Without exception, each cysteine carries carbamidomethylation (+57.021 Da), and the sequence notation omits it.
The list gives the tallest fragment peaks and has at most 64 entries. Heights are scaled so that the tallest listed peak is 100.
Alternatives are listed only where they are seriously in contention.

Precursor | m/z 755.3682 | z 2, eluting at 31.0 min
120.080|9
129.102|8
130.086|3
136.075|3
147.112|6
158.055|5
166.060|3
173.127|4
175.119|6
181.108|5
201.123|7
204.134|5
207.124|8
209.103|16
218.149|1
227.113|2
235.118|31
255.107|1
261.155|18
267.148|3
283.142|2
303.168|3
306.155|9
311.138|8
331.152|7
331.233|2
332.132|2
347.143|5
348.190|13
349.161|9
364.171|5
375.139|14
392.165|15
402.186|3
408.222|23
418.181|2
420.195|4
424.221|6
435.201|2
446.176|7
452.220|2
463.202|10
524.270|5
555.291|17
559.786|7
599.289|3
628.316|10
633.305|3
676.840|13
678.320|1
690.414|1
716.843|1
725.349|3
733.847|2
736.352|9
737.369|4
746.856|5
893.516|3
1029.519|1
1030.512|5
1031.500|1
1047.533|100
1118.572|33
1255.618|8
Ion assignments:
120.080	imm(F)
136.075	imm(Y)
158.055	b1+
175.119	y1+
181.108	int. HA-CO
207.124	int. PH-CO
209.103	int. HA
227.113	a2+
235.118	int. PH
255.107	b2+
306.155	int. PHA
331.152	b6++
364.171	a3+
375.139	b3-NH3+
392.165	b3+
435.201	y3-NH3+
446.176	b4-NH3+
452.220	y3+
463.202	b4+
524.270	y8++
559.786	y9++
599.289	y4+
628.316	y10++
676.840	y11++
736.352	y5+
746.856	p-NH3++
1029.519	y8-H2O+
1030.512	y8-NH3+
1047.533	y8+
1118.572	y9+
1255.618	y10+
Best candidate: (carb)-NPHAPTIHFNYR [very strong, 99%]
Calculated mass: 1508.7273 Da
Precursor mass error: -3.6 ppm
Intensity explained: 66%
Bond coverage: 9 of 11
Source protein: Oxygen-dependent coproporphyrinogen-III oxidase, mitochondrial (CPOX, P36551)
Position in protein: 251-262

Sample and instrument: Species: Homo sapiens. Sample details: run type: fraction series; strain: HEK293; material: cells; dose: 1 mg peptide; fraction: 06. For digestion, trypsin was used. Fragment ions were generated by HCD.